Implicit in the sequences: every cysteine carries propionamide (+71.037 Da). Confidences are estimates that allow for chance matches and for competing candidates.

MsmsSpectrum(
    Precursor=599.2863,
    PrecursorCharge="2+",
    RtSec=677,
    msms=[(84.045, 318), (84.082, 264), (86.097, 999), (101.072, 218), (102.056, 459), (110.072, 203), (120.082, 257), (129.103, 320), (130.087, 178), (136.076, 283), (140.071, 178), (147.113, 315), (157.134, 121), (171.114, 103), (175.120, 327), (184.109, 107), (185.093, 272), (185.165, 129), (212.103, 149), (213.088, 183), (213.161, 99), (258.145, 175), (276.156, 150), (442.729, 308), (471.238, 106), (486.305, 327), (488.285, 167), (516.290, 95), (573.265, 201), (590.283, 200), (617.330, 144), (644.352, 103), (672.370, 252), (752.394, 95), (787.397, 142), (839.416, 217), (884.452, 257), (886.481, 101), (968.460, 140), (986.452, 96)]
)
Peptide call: QTESTS[+27.9949]FLEK
Estimated confidence: 0.55
Other possibilities: QTEST[+27.9949]SFLEK (0.25); QTES[+27.9949]TSFLEK (0.05)
The fragments leave the site open.
Neutral mass: 1196.558 Da
Annotation, taking the likeliest candidate: 84.045 [immonium E-H2O], 84.082 [immonium K-NH3], 86.097 [immonium L/I], 101.072 [a(1)], 102.056 [immonium E], 120.082 [immonium F], 129.103 [y(1)-H2O], 130.087 [y(1)-NH3], 147.113 [y(1)], 212.103 [b(2)-H2O], 213.088 [b(2)-NH3], 258.145 [y(2)-H2O], 276.156 [y(2)], 590.283 [precursor-H2O++], 839.416 [y(7)], 968.460 [y(8)]

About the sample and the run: In terms of species, the sample is from Homo sapiens. Sample details: material: brain tissue, Brodmann area 39; extract: sarkosyl-insoluble fraction; clinical group: progressive supranuclear palsy. Protein digestion was performed with trypsin. Fragmentation: HCD; instrument: Q Exactive HF.